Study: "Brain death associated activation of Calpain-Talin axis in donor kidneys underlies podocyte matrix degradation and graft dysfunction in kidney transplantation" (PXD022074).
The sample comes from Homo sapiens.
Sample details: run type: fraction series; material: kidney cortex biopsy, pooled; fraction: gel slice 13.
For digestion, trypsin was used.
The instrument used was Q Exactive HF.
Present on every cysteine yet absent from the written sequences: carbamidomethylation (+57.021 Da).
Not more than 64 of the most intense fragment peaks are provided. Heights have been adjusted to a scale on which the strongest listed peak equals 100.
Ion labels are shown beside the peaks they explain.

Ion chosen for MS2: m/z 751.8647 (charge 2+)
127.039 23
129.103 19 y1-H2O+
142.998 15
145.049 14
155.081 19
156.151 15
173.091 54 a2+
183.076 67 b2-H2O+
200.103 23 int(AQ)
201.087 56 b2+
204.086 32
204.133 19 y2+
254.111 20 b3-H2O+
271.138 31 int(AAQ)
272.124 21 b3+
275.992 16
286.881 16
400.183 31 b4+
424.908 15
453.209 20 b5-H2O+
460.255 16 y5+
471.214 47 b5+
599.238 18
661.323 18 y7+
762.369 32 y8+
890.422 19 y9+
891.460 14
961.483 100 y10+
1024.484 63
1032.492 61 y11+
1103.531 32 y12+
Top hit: (ac)-SAAQAAAQTNSNAAGK
Estimated probability: 0.85
Mods: acetylation on the N-terminus
Error: +1.8 ppm
Explained intensity: 73%
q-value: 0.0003
Protein match: SERPINE1 mRNA-binding protein 1 (SERBP1, Q8NC51)
Position in protein: 53-68
Organism: Homo sapiens
Measured neutral mass: 1501.715 Da
Order not shown by the fragments: S1-A2, N10-S11, N12-A14, G15-K16